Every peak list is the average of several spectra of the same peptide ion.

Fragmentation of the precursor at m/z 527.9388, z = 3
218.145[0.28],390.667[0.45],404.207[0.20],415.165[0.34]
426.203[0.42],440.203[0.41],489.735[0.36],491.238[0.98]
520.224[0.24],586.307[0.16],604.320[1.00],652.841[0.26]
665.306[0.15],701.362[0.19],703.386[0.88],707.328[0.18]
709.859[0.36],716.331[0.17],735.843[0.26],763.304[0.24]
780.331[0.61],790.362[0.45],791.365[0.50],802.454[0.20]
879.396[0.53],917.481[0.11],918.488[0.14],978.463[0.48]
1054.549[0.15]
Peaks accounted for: 218.145 (y2), 390.667 (b6^2), 404.207 (y4), 415.165 (b3), 440.203 (b7^2), 489.735 (b8^2), 491.238 (y5), 586.307 (y6-H2O), 604.320 (y6), 652.841 (y12^2), 665.306 (b5), 703.386 (y7), 709.859 (y13^2), 763.304 (b6-NH3), 780.331 (b6), 802.454 (y8), 879.396 (b7), 917.481 (y9), 978.463 (b8)
Shortlist:
- YNHIHDVVISADAK (99%)
Chemical formula: C70H108N20O22 | Share of listed intensity explained: 75% | Bond coverage: 10 of 13

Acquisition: organism=Zea mays. Dissociation method: CID.